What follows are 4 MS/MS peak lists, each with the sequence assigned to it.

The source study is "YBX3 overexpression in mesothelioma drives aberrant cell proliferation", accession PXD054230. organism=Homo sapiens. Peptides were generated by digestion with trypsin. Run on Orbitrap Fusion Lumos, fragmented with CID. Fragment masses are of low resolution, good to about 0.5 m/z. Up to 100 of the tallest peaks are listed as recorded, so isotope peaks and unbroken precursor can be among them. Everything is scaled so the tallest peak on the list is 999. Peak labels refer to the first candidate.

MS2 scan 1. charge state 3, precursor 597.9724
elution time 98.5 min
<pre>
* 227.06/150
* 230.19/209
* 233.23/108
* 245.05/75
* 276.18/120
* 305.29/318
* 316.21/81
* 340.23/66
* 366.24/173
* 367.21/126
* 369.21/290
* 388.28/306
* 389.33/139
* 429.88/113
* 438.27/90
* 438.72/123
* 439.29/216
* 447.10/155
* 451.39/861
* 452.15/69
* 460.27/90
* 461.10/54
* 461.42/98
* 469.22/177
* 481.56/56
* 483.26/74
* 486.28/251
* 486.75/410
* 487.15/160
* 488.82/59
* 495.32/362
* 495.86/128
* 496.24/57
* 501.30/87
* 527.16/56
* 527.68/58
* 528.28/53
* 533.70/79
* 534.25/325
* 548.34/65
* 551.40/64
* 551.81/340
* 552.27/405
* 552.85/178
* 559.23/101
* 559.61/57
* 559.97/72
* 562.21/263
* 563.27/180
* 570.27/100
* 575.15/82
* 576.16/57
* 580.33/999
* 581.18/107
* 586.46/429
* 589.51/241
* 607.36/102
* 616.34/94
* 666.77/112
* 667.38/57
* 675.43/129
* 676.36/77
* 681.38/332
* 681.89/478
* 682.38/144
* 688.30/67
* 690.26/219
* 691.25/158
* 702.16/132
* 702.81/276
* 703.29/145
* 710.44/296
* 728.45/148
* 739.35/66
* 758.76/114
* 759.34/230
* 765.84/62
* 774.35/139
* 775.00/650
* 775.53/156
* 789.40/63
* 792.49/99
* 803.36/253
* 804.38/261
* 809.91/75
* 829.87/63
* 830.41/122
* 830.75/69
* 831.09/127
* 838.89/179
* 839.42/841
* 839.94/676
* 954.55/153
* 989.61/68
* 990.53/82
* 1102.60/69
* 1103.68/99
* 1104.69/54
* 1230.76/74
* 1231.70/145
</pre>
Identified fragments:
| m/z | ion |
|---|---|
| 245.05 | y2 +EP |
| 690.26 | y6 |
| 803.36 | y7 +L |
| 675.43 | b4 |
| 789.40 | b5 +N |
| 989.61 | b7 +SL |
| 495.32 | b7++ |
| 1102.60 | b8 +L |
| 552.27 | b8++ |
| 681.38 | b10++ +QM |
| 774.35 | b12++ +GE |
| 839.42 | b13++ +E |
| 227.06 | y2-H2O |
| 486.28 | b7-H2O++ |
| 829.87 | b13-H2O++ |
| 534.25 | a3 |
| 562.21 | y5 or b3 |
Best candidate: (+304.21)-DAAINSLLQMGEEP
Reliability: 90%
Protein: Toll-interacting protein (TOLLIP, Q9H0E2); Residues: 261-274; Order taken from the database: D1-I4, S6-L7, Q9-M10, G11-E12

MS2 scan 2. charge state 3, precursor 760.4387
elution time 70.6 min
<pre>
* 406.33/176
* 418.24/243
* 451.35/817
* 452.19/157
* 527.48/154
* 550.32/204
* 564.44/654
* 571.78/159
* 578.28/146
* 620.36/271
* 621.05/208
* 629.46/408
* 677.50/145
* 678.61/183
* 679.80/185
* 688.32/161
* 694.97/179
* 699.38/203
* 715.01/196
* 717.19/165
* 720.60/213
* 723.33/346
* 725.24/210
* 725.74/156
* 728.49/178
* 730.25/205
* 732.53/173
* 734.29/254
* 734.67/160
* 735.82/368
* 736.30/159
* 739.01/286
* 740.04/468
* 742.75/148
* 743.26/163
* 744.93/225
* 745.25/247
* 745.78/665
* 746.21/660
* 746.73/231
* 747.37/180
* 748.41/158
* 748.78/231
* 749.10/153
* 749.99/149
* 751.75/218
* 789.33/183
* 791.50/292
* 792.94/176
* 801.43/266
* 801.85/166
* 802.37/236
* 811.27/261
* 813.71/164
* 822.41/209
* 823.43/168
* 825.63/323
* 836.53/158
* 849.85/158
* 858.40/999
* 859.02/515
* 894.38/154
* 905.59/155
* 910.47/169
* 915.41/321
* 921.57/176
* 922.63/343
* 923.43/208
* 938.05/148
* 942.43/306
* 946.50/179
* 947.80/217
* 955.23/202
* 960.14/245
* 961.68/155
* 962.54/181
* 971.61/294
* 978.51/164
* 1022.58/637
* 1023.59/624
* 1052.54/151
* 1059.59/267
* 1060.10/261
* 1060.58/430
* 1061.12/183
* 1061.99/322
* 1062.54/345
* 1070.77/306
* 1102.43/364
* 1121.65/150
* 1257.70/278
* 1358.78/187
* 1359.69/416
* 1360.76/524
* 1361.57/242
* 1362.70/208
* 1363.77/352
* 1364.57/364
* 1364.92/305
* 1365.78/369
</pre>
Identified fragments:
| m/z | ion |
|---|---|
| 451.35 | y1 +K(+304.21) |
| 564.44 | y2 +L |
| 677.50 | y3 +L |
| 791.50 | y4 +N |
| 922.63 | y5 +M |
| 1023.59 | y6 +T |
| 1257.70 | y8 +PH |
| 1358.78 | y9 +T |
| 406.33 | b1 +(+304.21)-T |
| 723.33 | b4 +PGY |
| 822.41 | b5 +V |
| 921.57 | b6 +V |
| 1022.58 | b7 +T |
| 744.93 | b11++ |
| 801.85 | b12++ +N |
| 858.40 | b13++ +L |
| 915.41 | b14++ +L |
| 905.59 | y5-NH3 |
| 679.80 | y9++ or b10++ |
| 452.19 | y1 13C |
Best candidate: (+304.21)-TPGYVVTPHTMNLLK(+304.21)
Reliability: 99%
Protein: Glutamine--tRNA ligase (QARS1, P47897); Residues: 240-254; Order taken from the database: P2-Y4, P8-H9

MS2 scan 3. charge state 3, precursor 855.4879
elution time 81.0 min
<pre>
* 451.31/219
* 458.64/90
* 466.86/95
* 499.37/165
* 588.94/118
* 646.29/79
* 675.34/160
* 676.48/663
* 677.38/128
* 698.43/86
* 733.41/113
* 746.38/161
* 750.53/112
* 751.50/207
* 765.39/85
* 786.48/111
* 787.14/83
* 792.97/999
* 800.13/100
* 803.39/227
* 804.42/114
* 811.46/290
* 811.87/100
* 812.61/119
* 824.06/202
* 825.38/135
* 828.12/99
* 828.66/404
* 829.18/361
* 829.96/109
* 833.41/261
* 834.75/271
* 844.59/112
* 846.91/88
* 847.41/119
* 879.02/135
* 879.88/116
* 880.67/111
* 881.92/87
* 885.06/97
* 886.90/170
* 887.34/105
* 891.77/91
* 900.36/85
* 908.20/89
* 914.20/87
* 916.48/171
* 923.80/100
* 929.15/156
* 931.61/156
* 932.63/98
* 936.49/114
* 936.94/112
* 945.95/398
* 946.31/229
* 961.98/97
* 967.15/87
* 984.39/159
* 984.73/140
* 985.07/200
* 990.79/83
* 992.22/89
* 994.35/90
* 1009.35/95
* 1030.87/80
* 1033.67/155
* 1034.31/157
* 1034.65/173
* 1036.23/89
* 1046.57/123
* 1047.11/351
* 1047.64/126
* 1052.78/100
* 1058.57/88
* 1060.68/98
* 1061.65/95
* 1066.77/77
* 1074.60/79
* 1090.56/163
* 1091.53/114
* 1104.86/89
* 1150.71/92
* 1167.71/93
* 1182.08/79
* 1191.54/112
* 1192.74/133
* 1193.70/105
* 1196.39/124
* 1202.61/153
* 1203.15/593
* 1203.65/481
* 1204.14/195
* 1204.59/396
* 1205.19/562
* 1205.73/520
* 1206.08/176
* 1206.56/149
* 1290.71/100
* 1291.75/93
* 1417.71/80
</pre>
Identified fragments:
| m/z | ion |
|---|---|
| 499.37 | y4 |
| 931.61 | y5 +K(+304.21) |
| 1060.68 | y6 +E |
| 1191.54 | y7 +M |
| 1290.71 | y8 +V |
| 646.29 | y8++ |
| 945.95 | y14++ |
| 675.34 | b3 +(+304.21)-LQE |
| 803.39 | b4 +Q |
| 916.48 | b5 +L |
| 1047.64 | b6 +M |
| 1033.67 | b13++ |
| 804.42 | b4 13C |
| 932.63 | y5 13C |
| 1291.75 | y8 13C |
Best candidate: (+304.21)-LQEQLMGAVVMEK(+304.21)PNIR
Reliability: 90%
Protein: Vacuolar protein sorting-associated protein 4A (VPS4A, Q9UN37); Residues: 109-125; Order taken from the database: L1-E3, G7-V9, P14-R17

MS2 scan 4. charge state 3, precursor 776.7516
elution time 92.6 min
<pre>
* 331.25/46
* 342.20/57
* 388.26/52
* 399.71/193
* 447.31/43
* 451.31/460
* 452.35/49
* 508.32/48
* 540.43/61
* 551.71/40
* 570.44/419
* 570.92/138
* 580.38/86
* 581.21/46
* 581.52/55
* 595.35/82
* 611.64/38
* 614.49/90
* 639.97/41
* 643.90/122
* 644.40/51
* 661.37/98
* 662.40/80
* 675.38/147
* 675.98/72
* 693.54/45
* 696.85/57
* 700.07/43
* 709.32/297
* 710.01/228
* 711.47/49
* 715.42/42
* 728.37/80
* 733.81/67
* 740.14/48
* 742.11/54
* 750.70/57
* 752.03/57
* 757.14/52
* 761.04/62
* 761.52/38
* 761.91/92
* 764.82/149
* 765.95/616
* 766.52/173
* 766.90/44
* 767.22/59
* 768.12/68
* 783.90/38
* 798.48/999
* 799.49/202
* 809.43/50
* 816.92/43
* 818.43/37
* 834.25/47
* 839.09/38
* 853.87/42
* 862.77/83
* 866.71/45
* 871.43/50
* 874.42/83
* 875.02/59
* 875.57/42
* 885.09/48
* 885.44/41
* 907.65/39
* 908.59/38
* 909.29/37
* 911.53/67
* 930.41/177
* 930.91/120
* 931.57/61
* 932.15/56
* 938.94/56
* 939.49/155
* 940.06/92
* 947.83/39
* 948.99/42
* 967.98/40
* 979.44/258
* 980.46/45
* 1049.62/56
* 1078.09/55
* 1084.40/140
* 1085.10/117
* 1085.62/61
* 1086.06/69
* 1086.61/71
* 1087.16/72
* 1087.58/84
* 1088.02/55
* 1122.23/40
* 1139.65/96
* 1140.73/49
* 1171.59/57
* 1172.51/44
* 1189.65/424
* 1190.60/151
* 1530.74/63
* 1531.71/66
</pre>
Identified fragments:
| m/z | ion |
|---|---|
| 451.31 | y1 +K(+304.21) |
| 614.49 | y2 +Y |
| 798.48 | y4 +PS |
| 399.71 | y4++ |
| 911.53 | y5 +L |
| 1139.65 | y7 +PM |
| 570.44 | y7++ |
| 675.38 | y9++ +PL |
| 979.44 | b6 |
| 1189.65 | b8 +PL |
| 595.35 | b8++ |
| 643.90 | b9++ +P |
| 709.32 | b10++ +M |
| 1530.74 | b11 +L |
| 765.95 | b11++ |
| 939.49 | b14++ +PSY |
| 1171.59 | b8-H2O |
| 930.41 | b14-H2O++ |
| 452.35 | y1 13C |
| 799.49 | y4 13C |
| 980.46 | b6 13C |
| 1140.73 | y7 13C |
| 1172.51 | b8-H2O 13C |
| 1190.60 | b8 13C |
| 1531.71 | b11 13C |
Best candidate: (+304.21)-LMDGEEPLPMLPSYK(+304.21)
Reliability: 99%
Protein: DNA topoisomerase 2-alpha (TOP2A, P11388); Residues: 879-893; Order taken from the database: L1-E6, P7-L8, P12-S13